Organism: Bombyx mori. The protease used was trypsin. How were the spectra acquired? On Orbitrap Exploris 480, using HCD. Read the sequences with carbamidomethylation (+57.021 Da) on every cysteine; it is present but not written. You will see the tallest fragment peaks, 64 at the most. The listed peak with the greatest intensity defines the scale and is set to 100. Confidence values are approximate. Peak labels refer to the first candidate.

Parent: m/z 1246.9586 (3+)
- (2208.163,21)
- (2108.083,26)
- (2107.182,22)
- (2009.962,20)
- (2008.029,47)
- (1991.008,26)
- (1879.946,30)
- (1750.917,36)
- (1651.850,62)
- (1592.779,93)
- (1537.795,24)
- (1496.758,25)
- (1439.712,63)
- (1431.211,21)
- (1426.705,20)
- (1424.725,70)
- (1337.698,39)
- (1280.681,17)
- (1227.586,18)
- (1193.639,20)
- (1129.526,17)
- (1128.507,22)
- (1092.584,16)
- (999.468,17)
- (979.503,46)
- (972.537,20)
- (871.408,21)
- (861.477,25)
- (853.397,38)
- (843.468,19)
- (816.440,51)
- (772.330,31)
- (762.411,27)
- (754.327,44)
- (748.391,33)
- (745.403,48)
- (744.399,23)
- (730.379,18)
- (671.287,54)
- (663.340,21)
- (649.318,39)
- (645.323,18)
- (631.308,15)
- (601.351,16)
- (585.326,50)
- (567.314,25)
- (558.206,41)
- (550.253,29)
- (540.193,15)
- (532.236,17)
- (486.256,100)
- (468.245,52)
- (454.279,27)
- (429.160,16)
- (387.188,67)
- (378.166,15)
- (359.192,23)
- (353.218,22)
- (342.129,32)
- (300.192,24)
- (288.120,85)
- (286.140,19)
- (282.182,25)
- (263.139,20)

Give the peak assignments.
- internal VY, 263.139
- b3-H2O, 282.182
- internal ADV, 286.140
- internal TAD, 288.120
- b3, 300.192
- internal PED, 342.129
- b4-H2O, 353.218
- internal GSTL, 359.192
- internal DVY, 378.166
- internal VTAD, 387.188
- internal PEDS, 429.160
- y4, 454.279
- b5-H2O, 468.245
- b5, 486.256
- internal PEDSE, 558.206
- b6-H2O, 567.314
- b6, 585.326
- y5, 601.351
- internal PEDSEL, 671.287
- b7-H2O, 730.379
- y7, 745.403
- b7, 748.391
- y8, 816.440
- b8-H2O, 843.468
- b8, 861.477
- y9, 979.503
- y10, 1092.584
- y11, 1193.639
- y12, 1280.681
- y13, 1337.698
- y14, 1424.725
- y27-NH3++, 1431.211
- y27++, 1439.712
- y15, 1537.795
- y16, 1651.850
- y17, 1750.917
- y18, 1879.946
- y19-NH3, 1991.008
- y19, 2008.029
- y21, 2208.163

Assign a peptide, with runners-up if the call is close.
VVTADVYLPEDSELTVQEVNLSGSTLYAGSFHLGK
Match confidence: 0.99
Other contenders: none